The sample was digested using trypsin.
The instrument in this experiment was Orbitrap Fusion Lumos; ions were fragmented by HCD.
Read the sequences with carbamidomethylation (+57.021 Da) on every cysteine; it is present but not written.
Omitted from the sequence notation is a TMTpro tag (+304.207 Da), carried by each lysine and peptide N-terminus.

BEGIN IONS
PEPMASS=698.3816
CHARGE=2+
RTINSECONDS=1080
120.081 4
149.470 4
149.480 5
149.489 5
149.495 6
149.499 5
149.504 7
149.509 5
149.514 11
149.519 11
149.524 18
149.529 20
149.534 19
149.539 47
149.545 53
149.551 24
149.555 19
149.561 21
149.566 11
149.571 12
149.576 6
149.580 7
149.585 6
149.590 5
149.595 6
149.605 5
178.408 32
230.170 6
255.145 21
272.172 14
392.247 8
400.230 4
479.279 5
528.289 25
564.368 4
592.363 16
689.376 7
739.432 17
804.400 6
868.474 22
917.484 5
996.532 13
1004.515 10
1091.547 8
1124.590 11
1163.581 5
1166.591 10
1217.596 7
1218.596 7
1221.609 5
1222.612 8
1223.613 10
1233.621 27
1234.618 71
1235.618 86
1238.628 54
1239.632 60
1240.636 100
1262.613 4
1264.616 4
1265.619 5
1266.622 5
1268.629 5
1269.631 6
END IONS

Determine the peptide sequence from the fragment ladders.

Precursor (2+) at m/z 698.3816: neutral mass 1394.749 Da.

Reading from the C-terminal end, the y series starts at water plus a proton (19.018):
y2 272.172: +253.154 = maybe P + R; order not shown
y3 400.230: +128.058 = Q
y4 528.289: +128.059 = Q
y6 804.400: +276.111 = maybe E + F; order not shown
y7 917.484: +113.084 = L/I
y8 1004.515: +87.031 = S
Intact peptide (MH+) less the final y ion: 391.24 = S with the terminal +304.21

b-ion series, N-terminus onward, starting at 1.007 (a proton):
b1 392.247: +391.240 = S with the terminal +304.21
b2 479.279: +87.032 = S
b3 592.363: +113.084 = L/I
b4 739.432: +147.069 = F
b5 868.474: +129.042 = E
b6 996.532: +128.058 = Q
b7 1124.590: +128.058 = Q
MH+ less water exceeds the last b ion by 253.16, corresponding to maybe P + R; order not shown

So far the sequence reads SSLFEQQ[253.154 Da], with masses in place of the unread parts. L stands for leucine or isoleucine, which have the same mass.

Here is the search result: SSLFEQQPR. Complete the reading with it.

PR accounts for the 253.154 gap (calc. 253.154).
Whole peptide: calculated 1394.748 Da, measured 1394.749.

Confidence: 99%
Peak identities:
272.172  y2
400.230  y3
528.289  y4
804.400  y6
917.484  y7
1004.515  y8
392.247  b1
479.279  b2
592.363  b3
739.432  b4
868.474  b5
996.532  b6
1124.590  b7
255.145  y2-NH3
564.368  a3
689.376  prec-H2O++
120.081  immonium F